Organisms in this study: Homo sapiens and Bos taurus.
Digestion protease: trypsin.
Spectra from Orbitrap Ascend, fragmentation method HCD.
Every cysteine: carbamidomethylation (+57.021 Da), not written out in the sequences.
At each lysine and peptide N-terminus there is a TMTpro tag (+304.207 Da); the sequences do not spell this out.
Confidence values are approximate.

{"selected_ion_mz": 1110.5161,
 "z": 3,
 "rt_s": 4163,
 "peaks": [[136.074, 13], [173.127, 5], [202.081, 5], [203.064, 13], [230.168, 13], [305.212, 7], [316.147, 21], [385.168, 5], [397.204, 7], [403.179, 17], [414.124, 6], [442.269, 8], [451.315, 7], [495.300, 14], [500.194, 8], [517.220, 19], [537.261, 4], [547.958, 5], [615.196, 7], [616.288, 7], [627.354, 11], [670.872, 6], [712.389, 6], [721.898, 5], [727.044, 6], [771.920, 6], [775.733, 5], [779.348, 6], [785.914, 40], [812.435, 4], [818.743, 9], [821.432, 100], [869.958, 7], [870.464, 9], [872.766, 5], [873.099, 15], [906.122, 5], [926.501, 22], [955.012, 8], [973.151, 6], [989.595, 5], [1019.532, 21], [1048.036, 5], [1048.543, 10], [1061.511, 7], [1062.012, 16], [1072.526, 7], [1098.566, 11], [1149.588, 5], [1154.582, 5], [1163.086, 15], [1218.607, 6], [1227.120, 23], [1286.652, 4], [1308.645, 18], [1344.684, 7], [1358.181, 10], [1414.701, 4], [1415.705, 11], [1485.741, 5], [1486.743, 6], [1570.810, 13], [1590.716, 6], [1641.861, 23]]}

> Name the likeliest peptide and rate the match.
1) HKDTYSTEAPLGEGTEQYVNSIS[Phospho]D (confidence 95%)

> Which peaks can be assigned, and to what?
821.432 b(9)(2+), 785.914 b(8)(2+), 1641.861 b(9), 1227.120 b(17)(2+), 926.501 b(11)(2+), 1019.532 b(13)(2+), 316.147 y(3)-H3PO4, 517.220 y(5)-H3PO4, 1308.645 b(18)(2+), 403.179 y(4)-H3PO4, 1163.086 b(16)(2+), 495.300 b(3)(2+), 203.064 y(2)-H3PO4, 136.074 imm(Y), 1570.810 b(8), 627.354 b(5)(2+), 1098.566 b(15)(2+), 1048.543 b(14)(2+) isotope, 1358.181 b(19)(2+), 870.464 b(10)(2+) isotope, 955.012 b(12)(2+), 442.269 b(1), 305.212 cleaved tag, 397.204 int PLGE, 615.196 y(5), 616.288 y(6)-H3PO4, 869.958 b(10)(2+), 670.872 b(6)(2+), 1590.716 y(15)-H3PO4, 414.124 y(3), 779.348 y(7)-H3PO4, 1218.607 b(17)-NH3(2+), 712.389 b(7)-H2O(2+), 989.595 b(3), 202.081 int NS, 1154.582 b(16)-NH3(2+), 1048.036 b(14)(2+), 812.435 b(9)-H2O(2+)

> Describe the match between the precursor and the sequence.
By calculation the m/z is 1110.5284, which means an error of -11.1 ppm.